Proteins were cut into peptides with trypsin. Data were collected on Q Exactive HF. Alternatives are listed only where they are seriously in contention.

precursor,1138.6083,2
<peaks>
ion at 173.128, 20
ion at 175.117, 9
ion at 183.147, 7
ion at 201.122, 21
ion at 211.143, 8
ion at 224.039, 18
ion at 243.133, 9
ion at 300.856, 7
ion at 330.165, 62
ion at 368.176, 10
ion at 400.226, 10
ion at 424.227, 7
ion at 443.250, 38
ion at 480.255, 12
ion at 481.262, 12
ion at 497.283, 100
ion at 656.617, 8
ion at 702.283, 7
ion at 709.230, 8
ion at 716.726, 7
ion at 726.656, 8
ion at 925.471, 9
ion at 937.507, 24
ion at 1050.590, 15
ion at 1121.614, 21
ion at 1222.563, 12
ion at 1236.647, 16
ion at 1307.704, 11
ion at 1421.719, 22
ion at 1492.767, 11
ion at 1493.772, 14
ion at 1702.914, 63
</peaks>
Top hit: SLELMPLANADAIAQQLPPQR
Certainty: 99%
Not ruled out: none found
PTMs: none; Elemental formula: C99H166N28O31S; Calculated monoisotopic mass: 2275.1995 Da; Mass error: +1.1 ppm; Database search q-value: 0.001; Neutral mass: 2275.202 Da
Fragment matches:
175.12: y_1
400.23: y_3
497.28: y_4
937.51: y_8
1050.59: y_9
1121.61: y_10
1236.65: y_11
1307.70: y_12
1421.72: y_13
1492.77: y_14
1702.91: y_16
201.12: b_2
330.17: b_3
443.25: b_4
480.26: y_4-NH3
173.13: a_2
183.15: int. PL-CO
211.14: int. PL
243.13: int. LE
1493.77: y_14 isotope